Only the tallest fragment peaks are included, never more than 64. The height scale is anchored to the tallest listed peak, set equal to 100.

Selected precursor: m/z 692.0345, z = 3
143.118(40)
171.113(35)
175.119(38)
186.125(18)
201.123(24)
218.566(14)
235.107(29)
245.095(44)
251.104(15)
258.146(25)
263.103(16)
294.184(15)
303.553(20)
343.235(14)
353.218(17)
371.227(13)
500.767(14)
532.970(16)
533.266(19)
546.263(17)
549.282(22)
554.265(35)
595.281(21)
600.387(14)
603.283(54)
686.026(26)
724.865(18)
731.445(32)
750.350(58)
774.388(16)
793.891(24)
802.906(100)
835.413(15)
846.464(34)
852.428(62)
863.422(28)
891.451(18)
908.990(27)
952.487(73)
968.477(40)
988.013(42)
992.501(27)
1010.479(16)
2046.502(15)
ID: VASLVGVEGGHSIDSSLGVLR plus a sodium ion in place of a proton (+21.982 Da), site not determined
Confidence: fairly high, 90%
Could also be: n/a
Protein match: Dipeptidase 1 (DPEP1, Q3SZM7)
Location: 134-154
Fragment matches:
175.12	y(1)
731.45	y(7)
846.46	y(8)
724.87	y(14)^2
774.39	y(15)^2
802.91	y(16)^2
852.43	y(17)^2
908.99	y(18)^2
952.49	y(19)^2
988.01	y(20)^2
171.11	b(2)
258.15	b(3)
371.23	b(4)
891.45	b(10)
793.89	y(16)-18^2
353.22	b(4)-18
750.35	b(16)-18^2
835.41	b(18)-18^2
143.12	a(2)
343.24	a(4)
686.03	precursor-18^3
201.12	SL internal

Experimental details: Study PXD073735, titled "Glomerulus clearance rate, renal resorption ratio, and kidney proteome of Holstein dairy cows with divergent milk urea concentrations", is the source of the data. Species: Bos taurus. Sample conditions: strain: German Holstein; material: kidney cortex and medulla; medium: total mixed ration, 15% crude protein. Protease for the digest: trypsin. Data were collected on Q Exactive HF.